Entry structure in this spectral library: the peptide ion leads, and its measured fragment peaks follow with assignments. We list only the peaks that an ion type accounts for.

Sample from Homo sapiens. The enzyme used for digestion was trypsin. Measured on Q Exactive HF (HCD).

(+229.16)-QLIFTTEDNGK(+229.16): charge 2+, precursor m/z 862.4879
  230.170/100% [tag ion]
  330.234/21% [a1]
  358.229/74% [b1]
  376.276/14% [y1]
  433.298/9% [y2]
  443.318/13% [a2]
  471.313/59% [b2]
  530.313/5% [y3-NH3]
  547.340/23% [y3]
  556.403/6% [a3]
  584.397/31% [b3]
  662.367/9% [y4]
  675.358/14% [y10-NH3^2]
  714.435/6% [b4-NH3]
  731.465/10% [b4]
  791.411/6% [y5]
  832.514/6% [b5]
  874.454/4% [y6-H2O]
  892.457/7% [y6]
  993.504/11% [y7]
  1140.574/11% [y8]
  1253.661/6% [y9]
  1366.743/5% [y10]
Confidence: confident, 99%

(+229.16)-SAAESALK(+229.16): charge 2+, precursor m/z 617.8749
  230.170/100% [tag ion]
  289.207/14% [a1]
  317.202/29% [b1]
  360.244/12% [a2]
  376.276/41% [y1]
  388.239/28% [b2]
  431.282/7% [a3]
  459.276/21% [b3]
  489.360/20% [y2]
  560.324/9% [a4]
  560.397/10% [y3]
  588.319/33% [b4]
  608.868/4% [precursor-H2O^2]
  647.356/6% [a5]
  647.429/22% [y4]
  657.340/6% [b5-H2O]
  675.351/33% [b5]
  718.393/11% [a6]
  728.377/9% [b6-H2O]
  746.387/29% [b6]
  758.461/2% [y5-H2O]
  776.471/9% [y5]
  831.476/3% [a7]
  847.508/11% [y6]
  859.472/13% [b7]
  918.545/9% [y7]
Confidence: confident, 99%

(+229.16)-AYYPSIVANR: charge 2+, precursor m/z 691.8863
  112.087/6% [immonium R-NH3]
  136.076/37% [immonium Y]
  158.092/10% [y1-NH3]
  175.119/31% [y1]
  230.170/100% [tag ion]
  272.135/9% [y2-NH3]
  273.212/20% [a1]
  280.166/9% [int(PSI-H2O)]
  298.176/13% [int(PSI)]
  301.207/21% [b1]
  397.245/6% [int(PSIV)]
  436.276/12% [a2]
  464.271/30% [b2]
  599.340/12% [a3]
  627.335/31% [b3]
  756.436/25% [y7]
  793.409/16% [b5-H2O]
  811.420/25% [b5]
  896.508/7% [a6]
  919.501/11% [y8]
  924.503/11% [b6]
  1082.564/11% [y9]
Confidence: confident, 99%

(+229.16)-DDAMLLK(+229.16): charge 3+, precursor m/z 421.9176
  230.170/18% [tag ion]
  345.197/8% [b1]
  359.249/2% [y1-NH3]
  376.275/69% [y1]
  460.224/100% [b2]
  489.360/50% [y2]
  503.266/14% [a3]
  531.261/83% [b3]
  602.444/10% [y3]
  634.307/23% [a4]
  662.301/41% [b4]
  747.389/3% [a5]
  775.385/3% [b5]
Confidence: confident, 99%